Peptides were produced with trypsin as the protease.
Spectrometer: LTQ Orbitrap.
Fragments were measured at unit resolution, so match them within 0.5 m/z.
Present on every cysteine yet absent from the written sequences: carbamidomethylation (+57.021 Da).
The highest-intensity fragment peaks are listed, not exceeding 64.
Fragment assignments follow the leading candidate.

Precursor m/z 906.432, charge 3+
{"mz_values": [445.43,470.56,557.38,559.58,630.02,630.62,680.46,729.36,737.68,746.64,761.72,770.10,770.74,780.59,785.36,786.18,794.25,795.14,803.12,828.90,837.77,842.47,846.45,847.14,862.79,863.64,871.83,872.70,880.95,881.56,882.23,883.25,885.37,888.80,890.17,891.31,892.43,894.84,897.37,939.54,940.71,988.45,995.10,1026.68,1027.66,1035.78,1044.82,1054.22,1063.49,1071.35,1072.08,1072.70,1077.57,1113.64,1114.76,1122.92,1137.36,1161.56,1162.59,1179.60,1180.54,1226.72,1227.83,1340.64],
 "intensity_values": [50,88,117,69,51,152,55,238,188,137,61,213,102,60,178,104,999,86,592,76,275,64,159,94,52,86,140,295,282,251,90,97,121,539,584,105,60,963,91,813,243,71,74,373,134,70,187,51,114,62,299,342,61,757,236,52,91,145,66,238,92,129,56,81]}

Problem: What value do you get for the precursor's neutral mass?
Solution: Evaluating 3 × (m/z − 1.00728) gives 2716.274 Da.

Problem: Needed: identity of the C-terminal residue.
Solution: That is lysine (K).

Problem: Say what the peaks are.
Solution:
ion	m/z
y9	939.54
y11	1113.64
b16++	803.12
b18++	890.17
y10	1026.68
y22++	1072.08
b18-H2O++	880.95
y9 isotope	940.71
b12 or y24++	1179.60
y7	729.36
y11 isotope	1114.76
y15++	770.10
b21++	1044.82
b17++	846.45
b12-H2O	1161.56
b15++	746.64
y10 isotope	1027.66
y12	1226.72
y11++ or b5-H2O	557.38
b23++	1137.36
y9++	470.56
y26+++	863.64
y13	1340.64
b20++	995.10
y20++	988.45
b21-H2O++	1035.78
y5	559.58
y8	842.47
y12 isotope	1227.83
b14-H2O++	680.46
y23++	1122.92
b13-H2O++	630.02
y4	445.43

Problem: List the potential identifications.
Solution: EDDNTPAGHAGNPTNISSPIVANSPNK
Confidence: very high, 99%

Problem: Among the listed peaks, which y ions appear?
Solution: y4, y5, y7, y8, y9, y10, y11, y12, y13, y15, y20, y22, y23 and y26.